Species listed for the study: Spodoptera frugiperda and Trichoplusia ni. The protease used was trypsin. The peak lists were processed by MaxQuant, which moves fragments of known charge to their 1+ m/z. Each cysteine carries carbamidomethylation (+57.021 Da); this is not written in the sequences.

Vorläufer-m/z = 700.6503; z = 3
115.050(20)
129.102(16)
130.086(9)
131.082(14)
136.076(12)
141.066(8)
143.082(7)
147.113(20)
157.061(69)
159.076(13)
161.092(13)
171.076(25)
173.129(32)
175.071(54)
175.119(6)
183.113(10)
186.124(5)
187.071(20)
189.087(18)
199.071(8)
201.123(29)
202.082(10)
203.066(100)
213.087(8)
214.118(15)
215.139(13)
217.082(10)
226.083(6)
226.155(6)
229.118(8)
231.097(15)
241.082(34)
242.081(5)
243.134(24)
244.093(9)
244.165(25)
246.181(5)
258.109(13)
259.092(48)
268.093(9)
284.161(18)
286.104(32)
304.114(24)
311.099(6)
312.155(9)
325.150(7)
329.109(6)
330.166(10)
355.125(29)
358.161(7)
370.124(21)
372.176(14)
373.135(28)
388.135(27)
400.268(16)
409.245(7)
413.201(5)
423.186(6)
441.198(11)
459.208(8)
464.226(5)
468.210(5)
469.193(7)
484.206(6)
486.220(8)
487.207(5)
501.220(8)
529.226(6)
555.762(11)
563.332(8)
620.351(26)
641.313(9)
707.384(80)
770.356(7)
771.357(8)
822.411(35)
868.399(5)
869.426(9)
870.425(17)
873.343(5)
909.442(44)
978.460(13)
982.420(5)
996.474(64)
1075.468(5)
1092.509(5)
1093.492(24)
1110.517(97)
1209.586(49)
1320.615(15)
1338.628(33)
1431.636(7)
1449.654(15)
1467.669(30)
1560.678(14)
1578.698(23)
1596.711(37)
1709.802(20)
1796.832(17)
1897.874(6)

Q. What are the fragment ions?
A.
m/z 147.113: y1 +K
m/z 244.165: y2 +P
m/z 400.268: y3 +R
m/z 563.332: y4 +Y
m/z 620.351: y5 +G
m/z 707.384: y6 +S
m/z 822.411: y7 +D
m/z 909.442: y8 +S
m/z 996.474: y9 +S
m/z 1110.517: y10 +N
m/z 555.762: y10++
m/z 1209.586: y11 +V
m/z 1338.628: y12 +E
m/z 1467.669: y13 +E
m/z 1596.711: y14 +E
m/z 1709.802: y15 +L
m/z 1796.832: y16 +S
m/z 1897.874: y17 +T
m/z 203.066: b2 +SD
m/z 304.114: b3 +T
m/z 129.102: y1-H2O
m/z 130.086: y1-NH3
m/z 226.155: y2-H2O
m/z 978.460: y9-H2O
m/z 1092.509: y10-H2O
m/z 1093.492: y10-NH3
m/z 1320.615: y12-H2O
m/z 1449.654: y13-H2O
m/z 1578.698: y14-H2O
m/z 286.104: b3-H2O
m/z 373.135: b4-H2O
m/z 486.220: b5-H2O
m/z 873.343: b8-H2O
m/z 175.071: a2
m/z 161.092: internal TS-CO
m/z 171.076: internal TS-H2O
m/z 173.129: internal SL-CO
m/z 183.113: internal SL-H2O
m/z 186.124: internal VN-CO
m/z 189.087: internal TS
m/z 199.071: internal DT-H2O
m/z 201.123: internal SL
m/z 202.082: internal NS
m/z 214.118: internal VN
m/z 215.139: internal LE-CO
m/z 217.082: internal DT
m/z 229.118: internal EV
m/z 231.097: internal EE-CO
m/z 241.082: internal EE-H2O
m/z 243.134: internal LE
m/z 259.092: internal EE
m/z 312.155: internal SLE-H2O
m/z 330.166: internal SLE
m/z 358.161: internal EEV
m/z 370.124: internal EEE-H2O
m/z 372.176: internal LEE
m/z 388.135: internal EEE
m/z 459.208: internal SLEE
m/z 464.226: internal SGYR
m/z 487.207: internal EEEV
m/z 501.220: internal LEEE
m/z 136.076: immonium Y
m/z 242.081: internal EE-H2O 13C

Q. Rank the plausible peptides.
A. SDTSLEEEVNSSDSGYRPK
Match confidence: 0.99

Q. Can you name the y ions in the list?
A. y1, y2, y3, y4, y5, y6, y7, y8, y9, y10, y11, y12, y13, y14, y15, y16 and y17.

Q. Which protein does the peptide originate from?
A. Coronin (SFRICE_010396, A0A2H1UZY6, Spodoptera frugiperda), residues 840 to 858; number of other genes with the same peptide: 1.

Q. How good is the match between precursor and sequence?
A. With a calculated m/z of 700.6503, the error comes to 0.0 ppm.